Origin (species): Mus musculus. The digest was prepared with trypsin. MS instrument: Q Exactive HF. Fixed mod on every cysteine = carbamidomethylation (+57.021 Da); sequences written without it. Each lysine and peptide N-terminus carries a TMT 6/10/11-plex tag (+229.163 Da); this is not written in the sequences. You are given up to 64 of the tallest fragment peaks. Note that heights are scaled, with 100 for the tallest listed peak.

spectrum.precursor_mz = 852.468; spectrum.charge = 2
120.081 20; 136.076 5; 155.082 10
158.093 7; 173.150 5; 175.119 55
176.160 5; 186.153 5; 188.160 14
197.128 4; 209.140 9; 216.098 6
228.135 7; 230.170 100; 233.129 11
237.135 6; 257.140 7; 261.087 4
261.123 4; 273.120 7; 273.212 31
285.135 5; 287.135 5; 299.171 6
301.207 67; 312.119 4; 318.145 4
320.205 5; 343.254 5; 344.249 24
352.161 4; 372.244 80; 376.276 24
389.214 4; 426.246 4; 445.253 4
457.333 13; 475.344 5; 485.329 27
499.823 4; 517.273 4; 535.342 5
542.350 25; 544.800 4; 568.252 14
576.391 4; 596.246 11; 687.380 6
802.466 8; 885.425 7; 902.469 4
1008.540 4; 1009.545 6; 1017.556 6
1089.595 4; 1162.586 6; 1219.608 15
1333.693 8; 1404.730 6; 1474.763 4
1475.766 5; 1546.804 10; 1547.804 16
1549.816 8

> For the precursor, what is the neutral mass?
1702.921 Da, found by subtracting 1.00728 from the m/z and multiplying the difference by 2.

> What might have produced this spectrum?
  AAIGPYSQAVQVDR (secure, 99%)

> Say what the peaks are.
136.076 immonium Y
155.082 int GP
158.093 y1-17
175.119 y1
216.098 int SQ
228.135 int VQ
230.170 intact tag
233.129 int PY-28
261.123 int PY
273.120 y2-17
273.212 a1
287.135 int SQA
299.171 int QAV
301.207 b1
318.145 int GPY
344.249 a2
372.244 b2
389.214 y3
457.333 a3
485.329 b3
517.273 y4
542.350 b4
687.380 y6
802.466 b6
902.469 y8
1017.556 b8
1162.586 y10
1219.608 y11

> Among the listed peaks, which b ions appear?
b1, b2, b3, b4, b6 and b8.

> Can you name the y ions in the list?
y1, y3, y4, y6, y8, y10 and y11.

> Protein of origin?
2-iminobutanoate/2-iminopropanoate deaminase (Rida, P52760), residues 16 to 29.